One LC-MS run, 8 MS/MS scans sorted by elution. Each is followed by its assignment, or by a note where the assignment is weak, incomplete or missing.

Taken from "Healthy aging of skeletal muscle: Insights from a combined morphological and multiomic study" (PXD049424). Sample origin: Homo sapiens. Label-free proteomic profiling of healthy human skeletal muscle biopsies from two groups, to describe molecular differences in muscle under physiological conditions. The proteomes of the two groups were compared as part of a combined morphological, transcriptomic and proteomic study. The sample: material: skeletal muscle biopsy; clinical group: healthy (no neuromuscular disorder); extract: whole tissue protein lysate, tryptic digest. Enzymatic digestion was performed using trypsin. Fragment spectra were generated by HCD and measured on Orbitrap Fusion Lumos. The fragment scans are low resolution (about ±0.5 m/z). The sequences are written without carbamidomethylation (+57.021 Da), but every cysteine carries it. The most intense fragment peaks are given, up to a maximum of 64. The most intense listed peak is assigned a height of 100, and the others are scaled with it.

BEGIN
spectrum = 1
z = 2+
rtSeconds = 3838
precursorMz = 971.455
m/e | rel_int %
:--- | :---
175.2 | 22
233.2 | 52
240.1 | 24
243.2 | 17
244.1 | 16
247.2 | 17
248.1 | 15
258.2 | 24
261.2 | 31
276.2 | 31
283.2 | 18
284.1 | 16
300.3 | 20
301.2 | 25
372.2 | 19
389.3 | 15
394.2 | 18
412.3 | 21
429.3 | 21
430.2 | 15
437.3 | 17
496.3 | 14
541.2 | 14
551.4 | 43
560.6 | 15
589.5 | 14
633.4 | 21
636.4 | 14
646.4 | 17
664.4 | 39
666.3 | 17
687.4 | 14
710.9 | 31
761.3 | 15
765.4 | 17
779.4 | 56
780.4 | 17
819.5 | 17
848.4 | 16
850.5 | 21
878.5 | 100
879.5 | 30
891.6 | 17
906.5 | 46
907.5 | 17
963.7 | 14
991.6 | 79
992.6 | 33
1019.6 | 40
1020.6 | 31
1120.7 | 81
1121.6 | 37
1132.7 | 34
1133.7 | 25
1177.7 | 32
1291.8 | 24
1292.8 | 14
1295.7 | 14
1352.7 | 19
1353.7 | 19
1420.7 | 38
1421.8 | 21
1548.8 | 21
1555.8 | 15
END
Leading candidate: GSLEDSGYILSWNEAGSR as its M+1 isotope - high, 99%
Peak annotations: y8 = 906.5, y9 = 1019.6, y10 = 1132.7, y9 M+1 = 1020.6, y10 M+1 = 1133.7, y3-H2O = 301.2, b3-H2O = 240.1, b3 = 258.2, y1 = 175.2, y6 = 633.4, y12 M+1 = 1353.7, y12 = 1352.7, y4-H2O = 372.2, b7 = 646.4, y8 M+1 = 907.5, y7 = 819.5, y11 = 1295.7

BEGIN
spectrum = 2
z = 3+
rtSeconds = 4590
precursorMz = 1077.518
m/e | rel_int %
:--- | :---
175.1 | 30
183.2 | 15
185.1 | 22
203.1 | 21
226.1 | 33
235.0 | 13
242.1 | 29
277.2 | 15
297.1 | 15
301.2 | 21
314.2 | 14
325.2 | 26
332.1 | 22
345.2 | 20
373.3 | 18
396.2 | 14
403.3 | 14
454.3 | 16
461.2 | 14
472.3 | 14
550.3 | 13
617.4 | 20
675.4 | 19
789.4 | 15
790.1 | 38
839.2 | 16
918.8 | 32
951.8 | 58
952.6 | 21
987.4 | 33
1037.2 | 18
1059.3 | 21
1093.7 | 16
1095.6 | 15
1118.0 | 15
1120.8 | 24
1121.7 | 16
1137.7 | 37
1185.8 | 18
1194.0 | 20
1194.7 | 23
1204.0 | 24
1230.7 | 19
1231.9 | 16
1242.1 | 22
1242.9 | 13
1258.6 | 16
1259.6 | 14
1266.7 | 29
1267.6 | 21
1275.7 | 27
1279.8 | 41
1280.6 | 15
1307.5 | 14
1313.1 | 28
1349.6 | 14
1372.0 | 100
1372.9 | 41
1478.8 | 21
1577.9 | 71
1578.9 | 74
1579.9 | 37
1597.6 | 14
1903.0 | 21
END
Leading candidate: AMDDTFYLSNVAPQVPHLNQN(deam)AWNNLEK - very low, 35%; or AMDDTFYLSNVAPQVPHLNQ(deam)NAWNNLEK - very low, 30%; or AMDDTFYLSNVAPQVPHLN(deam)QNAWNNLEK - very low, 10%; or AMDDTFYLSNVAPQ(deam)VPHLNQNAWNNLEK - very low, 10%
Peak annotations under the best match: y16²⁺ = 951.8, y13²⁺ = 790.1, y20²⁺ = 1137.7, y17²⁺ = 987.4, a2 = 175.1, y22-H2O²⁺ = 1266.7, y22²⁺ = 1275.7, b2-H2O = 185.1, y16 = 1903.0, b2 = 203.1, y5 = 617.4, y21²⁺ = 1194.0, y18²⁺ = 1037.2, y23²⁺ = 1349.6, b23²⁺ = 1307.5

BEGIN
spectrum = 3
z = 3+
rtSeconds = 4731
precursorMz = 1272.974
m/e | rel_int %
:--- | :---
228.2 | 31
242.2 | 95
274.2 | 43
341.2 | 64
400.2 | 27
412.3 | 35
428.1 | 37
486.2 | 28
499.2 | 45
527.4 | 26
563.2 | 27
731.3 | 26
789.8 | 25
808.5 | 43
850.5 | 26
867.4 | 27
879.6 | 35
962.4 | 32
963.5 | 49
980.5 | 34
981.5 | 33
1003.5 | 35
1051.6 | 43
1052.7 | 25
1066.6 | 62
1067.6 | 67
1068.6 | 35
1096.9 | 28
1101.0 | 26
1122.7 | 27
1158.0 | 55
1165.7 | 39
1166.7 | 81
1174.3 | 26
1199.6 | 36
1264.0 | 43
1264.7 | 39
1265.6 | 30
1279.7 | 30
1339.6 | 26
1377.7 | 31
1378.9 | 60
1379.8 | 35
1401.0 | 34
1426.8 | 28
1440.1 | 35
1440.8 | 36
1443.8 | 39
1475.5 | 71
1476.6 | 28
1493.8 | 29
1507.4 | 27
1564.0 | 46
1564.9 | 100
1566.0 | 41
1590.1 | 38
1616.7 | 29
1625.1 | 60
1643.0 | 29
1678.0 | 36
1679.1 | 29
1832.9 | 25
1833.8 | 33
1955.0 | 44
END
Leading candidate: LQVVQADIASIDSDAVVHPTNTDFYIGGEVGNTLEK as its M+1 isotope - medium, 75%
Peak annotations: b2 = 242.2, y28²⁺ = 1475.5, b3 = 341.2, y31²⁺ = 1625.1, y18 = 1955.0, y10 = 1003.5, y27²⁺ = 1440.1, b19²⁺ = 980.5, y12 = 1279.7, y15 = 1643.0, y13 = 1426.8, b8 = 867.4, y25²⁺ = 1339.6, b8-NH3 = 850.5, y20³⁺ = 731.3

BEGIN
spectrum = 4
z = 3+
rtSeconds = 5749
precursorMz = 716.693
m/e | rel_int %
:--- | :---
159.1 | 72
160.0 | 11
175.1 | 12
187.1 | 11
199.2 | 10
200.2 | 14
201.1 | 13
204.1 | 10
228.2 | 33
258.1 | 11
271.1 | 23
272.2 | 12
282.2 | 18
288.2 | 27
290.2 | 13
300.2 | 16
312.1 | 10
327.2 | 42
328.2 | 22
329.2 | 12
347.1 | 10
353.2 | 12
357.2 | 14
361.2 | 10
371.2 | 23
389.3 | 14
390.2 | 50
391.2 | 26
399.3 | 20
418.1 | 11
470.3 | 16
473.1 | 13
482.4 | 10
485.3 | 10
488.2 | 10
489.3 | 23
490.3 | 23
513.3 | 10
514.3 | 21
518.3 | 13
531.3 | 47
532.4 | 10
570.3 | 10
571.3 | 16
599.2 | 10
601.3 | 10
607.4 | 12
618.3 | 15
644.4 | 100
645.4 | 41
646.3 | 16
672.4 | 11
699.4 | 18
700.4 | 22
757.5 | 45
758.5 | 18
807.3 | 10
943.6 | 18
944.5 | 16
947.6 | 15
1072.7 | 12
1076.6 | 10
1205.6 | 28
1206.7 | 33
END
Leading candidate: (fo)-LEQAEKGYEEWLLNEIR - fairly high, 85%
Peak annotations: y5 = 644.4, W immonium = 159.1, y4 = 531.3, y6 = 757.5, y5 M+1 = 645.4, b10 = 1205.6, y2 = 288.2, b2 = 271.1, a3 = 371.2, b3 = 399.3, y7 = 943.6, a6 = 699.4, y6 M+1 = 758.5, a5 = 571.3, b4 = 470.3, b8 = 947.6, y1 = 175.1, y8 = 1072.7, b9 = 1076.6, y4 M+1 = 532.4, y4-H2O = 513.3, b5 = 599.2, y9²⁺ = 601.3

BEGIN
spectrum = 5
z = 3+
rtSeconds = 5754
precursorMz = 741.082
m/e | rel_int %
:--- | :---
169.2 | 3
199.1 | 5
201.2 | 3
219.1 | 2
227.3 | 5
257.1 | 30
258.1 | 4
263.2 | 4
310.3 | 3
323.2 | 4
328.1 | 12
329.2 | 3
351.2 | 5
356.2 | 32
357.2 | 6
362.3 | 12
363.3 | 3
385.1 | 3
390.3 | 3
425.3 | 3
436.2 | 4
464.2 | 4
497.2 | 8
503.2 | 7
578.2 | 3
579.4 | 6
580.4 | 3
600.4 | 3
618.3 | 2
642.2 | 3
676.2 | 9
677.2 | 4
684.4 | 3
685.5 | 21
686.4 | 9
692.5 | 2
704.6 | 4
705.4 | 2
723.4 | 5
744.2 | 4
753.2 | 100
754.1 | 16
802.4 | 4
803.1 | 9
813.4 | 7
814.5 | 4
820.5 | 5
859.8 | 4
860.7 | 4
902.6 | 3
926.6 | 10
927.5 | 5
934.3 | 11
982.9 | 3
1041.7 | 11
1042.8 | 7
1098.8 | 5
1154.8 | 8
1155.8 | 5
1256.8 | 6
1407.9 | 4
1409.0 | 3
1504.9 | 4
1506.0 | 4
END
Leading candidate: (fo)-VEVFDVPGPVLDLKPVVTNR - fairly high, 85%
Peak annotations: y14²⁺ = 753.2, b3 = 356.2, b2 = 257.1, y6 = 685.5, a3 = 328.1, y9 = 1041.7, y8 = 926.6, y12²⁺ = 676.2, y6 M+1 = 686.4, y10 = 1154.8, y7 = 813.4, b4 = 503.2, y9 M+1 = 1042.8, b3 M+1 = 357.2, y8 M+1 = 927.5, y10 M+1 = 1155.8, y14 M+1 = 1506.0, y14 = 1504.9, y15²⁺ = 802.4, y13²⁺ = 704.6, y13 = 1407.9, y3 = 390.3, y13 M+1 = 1409.0, b5-H2O = 600.4, b5 = 618.3

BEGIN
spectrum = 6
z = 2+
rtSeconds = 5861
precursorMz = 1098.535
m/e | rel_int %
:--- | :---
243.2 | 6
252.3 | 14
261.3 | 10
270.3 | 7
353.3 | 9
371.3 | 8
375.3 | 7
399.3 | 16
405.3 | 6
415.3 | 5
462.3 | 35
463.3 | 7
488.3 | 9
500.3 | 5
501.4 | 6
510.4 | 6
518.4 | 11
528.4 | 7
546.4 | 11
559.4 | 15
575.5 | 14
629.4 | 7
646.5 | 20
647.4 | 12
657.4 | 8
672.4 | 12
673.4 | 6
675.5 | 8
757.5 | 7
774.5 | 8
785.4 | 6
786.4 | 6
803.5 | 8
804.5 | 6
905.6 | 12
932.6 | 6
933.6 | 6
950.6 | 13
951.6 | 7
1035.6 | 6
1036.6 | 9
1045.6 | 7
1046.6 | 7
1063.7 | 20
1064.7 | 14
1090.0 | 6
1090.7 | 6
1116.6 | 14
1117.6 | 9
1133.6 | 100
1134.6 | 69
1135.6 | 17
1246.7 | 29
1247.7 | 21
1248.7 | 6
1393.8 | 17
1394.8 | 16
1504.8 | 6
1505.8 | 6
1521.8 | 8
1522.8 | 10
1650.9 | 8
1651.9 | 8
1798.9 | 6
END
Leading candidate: (fo)-KIEFEQFLPMMQAISNNK - fairly high, 85%
Peak annotations: y10 = 1133.6, y10 M+1 = 1134.6, y4 = 462.3, y11 = 1246.7, y11 M+1 = 1247.7, b8 = 1063.7, y6 = 646.5, y12 = 1393.8, y12 M+1 = 1394.8, b3 = 399.3, b8 M+1 = 1064.7, y10-NH3 = 1116.6, y5 = 575.5, b2-H2O = 252.3, b7 = 950.6, y8 = 905.6, b4 = 546.4, a4 = 518.4, y2 = 261.3, a12 = 1522.8, y10-NH3 M+1 = 1117.6, y9 = 1036.6, b6 = 803.5, y14 M+1 = 1651.9, y13 = 1521.8, b5-H2O = 657.4, y7 = 774.5, b5 = 675.5, a3 = 371.3, y14 = 1650.9, y6-NH3 = 629.4, b2 = 270.3, b7 M+1 = 951.6, b4-H2O = 528.4, b8-NH3 = 1046.6, b8-H2O = 1045.6, y7-NH3 = 757.5, y3 = 375.3, y4 M+1 = 463.3, b6-NH3 = 786.4, b7-H2O = 932.6, a8 = 1035.6, y13-NH3 M+1 = 1505.8, y2-H2O = 243.2, y13-NH3 = 1504.8, b6-H2O = 785.4

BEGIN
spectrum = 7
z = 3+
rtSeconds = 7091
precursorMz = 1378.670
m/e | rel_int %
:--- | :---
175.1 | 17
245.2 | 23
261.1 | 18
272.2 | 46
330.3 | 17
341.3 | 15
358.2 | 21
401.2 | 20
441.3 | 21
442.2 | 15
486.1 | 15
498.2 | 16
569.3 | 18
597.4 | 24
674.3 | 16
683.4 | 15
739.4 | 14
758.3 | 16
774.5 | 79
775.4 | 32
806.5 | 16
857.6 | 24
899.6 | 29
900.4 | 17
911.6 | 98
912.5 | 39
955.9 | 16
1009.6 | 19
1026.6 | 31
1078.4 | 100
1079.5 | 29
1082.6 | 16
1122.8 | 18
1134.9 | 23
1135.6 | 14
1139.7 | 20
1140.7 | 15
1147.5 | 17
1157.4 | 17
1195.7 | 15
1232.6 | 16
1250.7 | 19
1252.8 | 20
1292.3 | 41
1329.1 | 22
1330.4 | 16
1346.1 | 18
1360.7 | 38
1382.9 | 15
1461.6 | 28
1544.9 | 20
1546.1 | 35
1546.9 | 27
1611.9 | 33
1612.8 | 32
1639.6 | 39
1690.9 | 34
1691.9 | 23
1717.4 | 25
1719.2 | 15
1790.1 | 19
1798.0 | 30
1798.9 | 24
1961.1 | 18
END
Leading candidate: MEPAGSQGVWGLDDFQ(deam)FLPFIWGSSQLIDHPYLEPR - low, 45%; or MEPAGSQGVWGLDDFQFLPFIWGSSQ(deam)LIDHPYLEPR - very low, 25%; or MEPAGSQGVWGLDDFQFLPFIWGSSQLIDHPYLEPR as its M+1 isotope - very low, 5%
Peak annotations under the best match: y18²⁺ = 1078.4, y7 = 911.6, y6 = 774.5, y2 = 272.2, y34³⁺ = 1292.3, y7 M+1 = 912.5, y27²⁺ = 1639.6, y26²⁺ or b28-H2O²⁺ = 1546.1, y14 = 1611.9, y14 M+1 = 1612.8, y6 M+1 = 775.4, y8 = 1026.6, y15 = 1798.0, y15²⁺ = 899.6, y24²⁺ = 1461.6, y29²⁺ = 1717.4, y15 M+1 = 1798.9, b9 = 857.6, y19²⁺ = 1134.9, b3 = 358.2, y10 = 1252.8, y9 = 1139.7, y3 or a4 = 401.2, y8-NH3 = 1009.6, b2 = 261.1, y22²⁺ = 1346.1, a3 = 330.3, y1 = 175.1, b8 = 758.3, b11-H2O = 1082.6, b7-H2O = 683.4, b12-H2O = 1195.7, y9 M+1 = 1140.7

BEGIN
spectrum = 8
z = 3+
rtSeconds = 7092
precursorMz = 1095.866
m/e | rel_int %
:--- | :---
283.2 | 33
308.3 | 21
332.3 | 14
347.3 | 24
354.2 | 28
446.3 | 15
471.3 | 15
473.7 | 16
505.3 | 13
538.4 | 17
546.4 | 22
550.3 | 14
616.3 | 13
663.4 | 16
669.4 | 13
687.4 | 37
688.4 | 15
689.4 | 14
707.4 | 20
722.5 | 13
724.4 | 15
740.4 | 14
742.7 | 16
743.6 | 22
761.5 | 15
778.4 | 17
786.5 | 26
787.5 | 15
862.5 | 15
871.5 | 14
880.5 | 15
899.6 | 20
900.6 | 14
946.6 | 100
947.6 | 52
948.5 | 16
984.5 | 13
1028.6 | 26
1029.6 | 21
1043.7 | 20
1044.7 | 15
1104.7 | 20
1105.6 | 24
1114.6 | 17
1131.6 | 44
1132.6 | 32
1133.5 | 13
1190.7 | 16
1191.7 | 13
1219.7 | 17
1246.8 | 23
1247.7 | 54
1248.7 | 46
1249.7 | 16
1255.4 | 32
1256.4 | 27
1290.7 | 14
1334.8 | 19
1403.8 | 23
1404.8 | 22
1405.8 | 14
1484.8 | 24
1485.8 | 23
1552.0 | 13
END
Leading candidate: AFMEALQAGADISMIGQ(deam)FGVGFYSAYLVAEK - very low, 35%; or AFMEALQAGADISMIGQFGVGFYSAYLVAEK as its M+1 isotope - very low, 35%; or AFMEALQ(deam)AGADISMIGQFGVGFYSAYLVAEK - very low, 5%
Peak annotations under the best match: y11 = 1247.7, y11 M+1 = 1248.7, b11 = 1105.6, y3 = 347.3, y13 = 1403.8, y13 M+1 = 1404.8, y9 = 1043.7, y10 = 1190.7, b6 = 663.4, y8 = 880.5, y4 = 446.3, y9 M+1 = 1044.7, b8 = 862.5, b3-H2O or b6²⁺ = 332.3, b5 = 550.3, y6 = 722.5, y10 M+1 = 1191.7